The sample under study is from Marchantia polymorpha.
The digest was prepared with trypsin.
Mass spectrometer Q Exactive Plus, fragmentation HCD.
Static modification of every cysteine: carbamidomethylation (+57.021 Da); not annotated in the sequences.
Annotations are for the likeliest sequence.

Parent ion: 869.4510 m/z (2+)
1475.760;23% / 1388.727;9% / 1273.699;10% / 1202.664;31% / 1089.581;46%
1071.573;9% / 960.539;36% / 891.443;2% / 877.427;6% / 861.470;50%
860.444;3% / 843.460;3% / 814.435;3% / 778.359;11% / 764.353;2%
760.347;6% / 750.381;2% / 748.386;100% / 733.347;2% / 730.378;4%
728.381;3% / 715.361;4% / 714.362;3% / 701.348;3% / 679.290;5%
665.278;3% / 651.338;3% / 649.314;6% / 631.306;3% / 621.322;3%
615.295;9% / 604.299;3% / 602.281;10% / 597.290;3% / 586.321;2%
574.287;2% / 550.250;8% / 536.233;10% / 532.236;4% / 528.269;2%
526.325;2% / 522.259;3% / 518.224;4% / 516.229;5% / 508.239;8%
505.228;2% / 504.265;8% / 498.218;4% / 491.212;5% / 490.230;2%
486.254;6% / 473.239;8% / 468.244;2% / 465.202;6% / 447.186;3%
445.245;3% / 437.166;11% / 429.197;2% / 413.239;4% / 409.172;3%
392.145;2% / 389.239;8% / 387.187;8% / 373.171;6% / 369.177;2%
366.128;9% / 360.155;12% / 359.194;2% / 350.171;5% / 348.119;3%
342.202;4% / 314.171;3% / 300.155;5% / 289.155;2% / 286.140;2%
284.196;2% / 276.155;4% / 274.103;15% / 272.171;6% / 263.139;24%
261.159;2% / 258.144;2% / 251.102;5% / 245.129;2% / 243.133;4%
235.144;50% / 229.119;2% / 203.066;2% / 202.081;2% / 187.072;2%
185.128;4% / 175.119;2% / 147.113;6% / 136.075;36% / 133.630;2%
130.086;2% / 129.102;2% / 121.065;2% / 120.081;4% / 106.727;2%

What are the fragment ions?
748.39	y6+
861.47	y7+
235.14	a2+
1089.58	y9+
960.54	y8+
136.08	immonium Y
1202.66	y10+
263.14	b2+
1475.76	y13+
274.10	internal SDA
360.16	internal PFD
437.17	internal YSDA
778.36	b7+
1273.70	y11+
602.28	internal PFDLE
536.23	b5+
1388.73	y12+
366.13	internal YSD
1071.57	y9-H2O+
473.24	internal LPFD
389.24	y3+
508.24	a5+
387.19	internal SDAL
504.27	y4+
649.31	b6+
486.25	y4-H2O+
760.35	b7-H2O+
147.11	y1+
877.43	b8+
465.20	b4+
350.17	b3+
251.10	internal YS
300.16	internal DAL
413.24	internal ALEV
120.08	immonium F
730.38	y6-H2O+
518.22	b5-H2O+
243.13	internal LE
276.16	y2+
185.13	internal AL
342.20	internal LEV
631.31	b6-H2O+
651.34	y5+
314.17	internal ALE
621.32	a6+
348.12	internal YSD-H2O
843.46	y7-H2O+
447.19	b4-H2O+
860.44	p-H2O++
429.20	internal DALE
187.07	internal DA
229.12	internal EV
258.14	y2-H2O+
130.09	y1-NH3+
505.23	internal FDLE
203.07	internal SD
129.10	y1-H2O+
245.13	b2-H2O+

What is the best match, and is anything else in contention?
VYSDALEVLPFDLEK
Certainty: firm
Not ruled out: n/a

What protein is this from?
RING-type domain-containing protein (AXG93_1335s1190, A0A176W6E4), residues 45 to 59 (not unique: other genes encoding it, 1).

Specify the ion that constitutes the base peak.
The peak at m/z 748.386 is the ion y6+, which here means the last 6 residues (PFDLEK), charge 1+.

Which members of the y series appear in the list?
y1, y2, y3, y4, y5, y6, y7, y8, y9, y10, y11, y12 and y13.